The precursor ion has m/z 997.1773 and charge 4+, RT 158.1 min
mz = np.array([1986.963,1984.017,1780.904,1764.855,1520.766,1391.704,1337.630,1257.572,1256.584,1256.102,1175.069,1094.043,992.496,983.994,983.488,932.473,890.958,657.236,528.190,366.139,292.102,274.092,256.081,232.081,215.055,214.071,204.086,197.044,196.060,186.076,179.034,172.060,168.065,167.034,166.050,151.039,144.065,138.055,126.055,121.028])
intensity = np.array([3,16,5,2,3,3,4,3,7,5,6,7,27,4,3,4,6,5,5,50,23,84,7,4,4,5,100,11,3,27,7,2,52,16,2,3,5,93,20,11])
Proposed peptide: no reliable match

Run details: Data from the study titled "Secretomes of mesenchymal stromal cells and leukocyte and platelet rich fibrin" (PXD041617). The sample material stems from Homo sapiens. The sample: material: L-PRF conditioned medium; extract: conditioned medium, 3 kDa ultrafiltration. The protease here was trypsin. Fragmentation: HCD; instrument: LTQ Orbitrap Elite.